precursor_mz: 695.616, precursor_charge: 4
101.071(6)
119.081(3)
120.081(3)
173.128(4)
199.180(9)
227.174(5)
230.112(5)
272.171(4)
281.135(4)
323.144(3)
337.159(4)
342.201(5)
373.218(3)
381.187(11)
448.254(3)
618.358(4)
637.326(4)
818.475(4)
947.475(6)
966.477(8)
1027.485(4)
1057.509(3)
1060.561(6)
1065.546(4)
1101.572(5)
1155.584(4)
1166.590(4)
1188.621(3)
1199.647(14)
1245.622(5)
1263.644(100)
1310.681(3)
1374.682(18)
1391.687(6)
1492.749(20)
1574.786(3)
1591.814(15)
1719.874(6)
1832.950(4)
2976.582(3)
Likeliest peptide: LLDFGSLSNLQVTQPTVGM(ox)NFKTPR (near certain)
Formula: C123H199N33O38S; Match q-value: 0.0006; Observed mass: 2778.435 Da; Order not shown by the fragments: F4-N9, T13-Q14, G18-K22, P24-R25
Peak annotations:
101.071	imm. Q
120.081	imm. F
199.180	a2
227.174	b2
230.112	int TQ
272.171	y2
342.201	b3
373.218	y3
947.475	b9
966.477	y8
1060.561	b10
1065.546	y9
1166.590	y10
1188.621	b11
1199.647	y11-CH4SO
1245.622	y11-H2O
1263.644	y11
1374.682	y12-NH3
1492.749	y13
1574.786	y14-NH3
1591.814	y14
1719.874	y15
1832.950	y16

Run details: Organisms in this study: Homo sapiens and Mus musculus. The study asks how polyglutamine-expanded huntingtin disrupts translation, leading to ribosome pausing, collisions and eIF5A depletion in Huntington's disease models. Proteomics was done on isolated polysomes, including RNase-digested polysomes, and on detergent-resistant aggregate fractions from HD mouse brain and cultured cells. The sample: method: HCD, Orbitrap MS/MS peak list (MaxQuant). Cleavage enzyme: trypsin. Fragment peaks have been charge-reduced to 1+ wherever their charge could be determined.